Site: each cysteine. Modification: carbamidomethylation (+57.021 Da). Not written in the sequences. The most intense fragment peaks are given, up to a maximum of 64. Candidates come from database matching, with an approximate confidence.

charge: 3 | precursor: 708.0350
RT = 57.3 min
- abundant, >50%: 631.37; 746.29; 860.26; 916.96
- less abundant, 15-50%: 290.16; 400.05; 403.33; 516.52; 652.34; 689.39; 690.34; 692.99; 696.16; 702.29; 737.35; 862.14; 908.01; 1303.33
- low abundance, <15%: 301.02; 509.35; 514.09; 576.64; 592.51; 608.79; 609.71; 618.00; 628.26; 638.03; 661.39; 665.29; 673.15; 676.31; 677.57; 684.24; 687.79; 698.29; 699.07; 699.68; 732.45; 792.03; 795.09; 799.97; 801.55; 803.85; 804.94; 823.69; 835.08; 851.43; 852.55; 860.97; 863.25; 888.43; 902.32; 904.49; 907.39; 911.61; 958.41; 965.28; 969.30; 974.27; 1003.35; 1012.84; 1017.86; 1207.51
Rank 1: GATAVNPYLAFESVADLIDR, 99%
Mass error: +4.2 ppm; Backbone bonds with an ion: 11 of 19; Observed mass: 2121.083 Da; Peptide ends: one end was not made by the enzyme; Order taken from the database: G1-A4, P7-A10, V14-A15, D19-R20
Fragment annotation: 290.16 (y2); 301.02 (b4); 400.05 (b5); 403.33 (y3); 509.35 (y9++); 514.09 (b6); 516.52 (y4); 618.00 (b12++); 631.37 (y5); 652.34 (b13-H2O++); 661.39 (b13++); 737.35 (b15-H2O++); 746.29 (b15++); 795.09 (b16-H2O++); 801.55 (y7); 803.85 (b16++); 804.94 (y14++); 851.43 (b17-H2O++); 860.26 (b17++); 862.14 (y15++); 888.43 (y8); 908.01 (b18-H2O++); 911.61 (y16++); 916.96 (b18++); 958.41 (b10)

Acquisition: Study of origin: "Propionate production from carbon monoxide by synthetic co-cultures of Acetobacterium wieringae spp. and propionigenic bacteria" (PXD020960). Organisms in this study: Acetobacterium wieringae and Anaerotignum neopropionicum DSM 3847. Sample details: strain: Acetobacterium wieringae strain JM + Anaerotignum neopropionicum DSM 3847; material: cell pellet; treatment: carbon monoxide with 20 mM acetate; medium: basal medium with 1 mM formate, 0.1 g/L yeast extract, 20 mM acetate, CO/N2/CO2 (50:30:20) headspace; time: day 4; extract: SDS lysate, in-gel trypsin digest; fraction: gel slice 1. Proteolytic enzyme: trypsin. Tandem mass spectra were obtained on LTQ Orbitrap by means of CID fragmentation. MS2 resolution: low (0.5 m/z tolerance).